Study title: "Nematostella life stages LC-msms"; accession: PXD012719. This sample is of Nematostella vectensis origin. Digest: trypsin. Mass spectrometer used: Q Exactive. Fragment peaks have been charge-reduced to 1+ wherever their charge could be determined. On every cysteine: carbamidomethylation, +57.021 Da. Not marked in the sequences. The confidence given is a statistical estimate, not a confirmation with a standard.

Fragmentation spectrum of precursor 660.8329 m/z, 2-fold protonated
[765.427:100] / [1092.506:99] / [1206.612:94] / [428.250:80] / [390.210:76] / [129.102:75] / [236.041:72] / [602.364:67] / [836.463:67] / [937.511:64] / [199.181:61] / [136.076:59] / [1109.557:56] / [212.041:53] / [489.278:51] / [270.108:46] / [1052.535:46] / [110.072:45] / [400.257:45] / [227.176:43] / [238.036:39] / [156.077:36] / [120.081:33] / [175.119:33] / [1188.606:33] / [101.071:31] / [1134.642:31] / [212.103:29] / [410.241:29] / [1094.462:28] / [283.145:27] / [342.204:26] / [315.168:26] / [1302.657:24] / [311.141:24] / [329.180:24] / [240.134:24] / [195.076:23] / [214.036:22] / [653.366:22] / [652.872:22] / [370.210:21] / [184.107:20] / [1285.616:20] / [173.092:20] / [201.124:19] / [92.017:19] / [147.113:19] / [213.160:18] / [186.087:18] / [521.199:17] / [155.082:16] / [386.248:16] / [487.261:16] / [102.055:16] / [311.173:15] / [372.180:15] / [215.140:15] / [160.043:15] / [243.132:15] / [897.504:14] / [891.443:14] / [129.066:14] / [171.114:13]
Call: NPGDTAYLVSQR
Confidence in the match: 99%
Modified residues: none
Elemental formula: C56H89N17O20
Precursor error: +3.2 ppm
Intensity explained: 44%
Bond coverage: 10 of 11
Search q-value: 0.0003
Protein: Uncharacterized protein (NEMVEDRAFT_v1g198667, A7RL30)
Location: 3375-3386
Taxon: Nematostella vectensis
Precursor neutral mass: 1319.651 Da
Order not shown by the fragments: S10-Q11
Peak identities:
  765.43 y(6)
  1206.61 y(11)
  428.25 int LVSQ
  390.21 y(3)
  602.36 y(5)
  836.46 y(7)
  937.51 y(8)
  136.08 immonium Y
  1109.56 y(10)
  489.28 y(4)
  270.11 int PGD
  1052.54 y(9)
  175.12 y(1)
  1188.61 y(11)-H2O
  101.07 immonium Q
  212.10 b(2)
  315.17 int VSQ
  195.08 b(2)-NH3
  184.11 a(2)